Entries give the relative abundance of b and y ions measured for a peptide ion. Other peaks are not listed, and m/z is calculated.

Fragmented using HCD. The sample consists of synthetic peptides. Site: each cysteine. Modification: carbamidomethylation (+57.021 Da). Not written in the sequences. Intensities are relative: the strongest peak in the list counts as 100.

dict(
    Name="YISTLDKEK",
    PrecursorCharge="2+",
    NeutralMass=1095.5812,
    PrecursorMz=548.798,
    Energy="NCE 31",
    mz_array=np.array([147.113,277.155,404.250,410.724,411.224,467.266,519.277,632.361,733.409,820.441,821.440,933.525]),
    intensity_array=np.array([2,14,8,4,3,4,4,9,8,100,28,9]),
    annotation=["y1","b2","y3","y7++","b7++","y8++","y4","y5","y6","y7","b7","y8"]
)

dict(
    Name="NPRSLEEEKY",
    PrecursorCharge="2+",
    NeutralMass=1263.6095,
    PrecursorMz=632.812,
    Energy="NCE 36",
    mz_array=np.array([182.081,212.103,310.176,349.185,368.204,439.219,455.236,568.320,697.363,826.405,955.448,1083.543]),
    intensity_array=np.array([14,4,28,4,4,5,4,3,32,100,81,10]),
    annotation=["y1","b2","y2","b6++","b3","y3","b4","b5","b6","b7","b8","b9"]
)

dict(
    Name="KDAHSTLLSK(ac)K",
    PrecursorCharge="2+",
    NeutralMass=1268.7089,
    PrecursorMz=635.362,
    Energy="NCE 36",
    mz_array=np.array([147.113,244.129,315.166,317.218,404.250,452.225,478.282,513.801,517.334,539.257,562.309,571.314,630.419,640.305,731.466,753.389,818.498,866.473,953.505,955.557,1026.594,1123.611,1141.621]),
    intensity_array=np.array([72,23,17,87,95,48,22,17,40,7,15,20,15,7,29,33,100,40,22,40,24,16,29]),
    annotation=["y1","b2","b3","y2","y3","b4","y8++","y9++","y4","b5","b10++","y10++","y5","b6","y6","b7","y7","b8","b9","y8","y9","b10","y10"]
)

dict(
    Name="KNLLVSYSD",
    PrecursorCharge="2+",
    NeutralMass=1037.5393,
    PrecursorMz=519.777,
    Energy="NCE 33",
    mz_array=np.array([134.045,221.077,243.145,356.229,384.140,469.313,471.172,568.382,655.414,818.477,905.509]),
    intensity_array=np.array([37,100,7,10,6,14,2,33,27,20,3]),
    annotation=["y1","y2","b2","b3","y3","b4","y4","b5","b6","b7","b8"]
)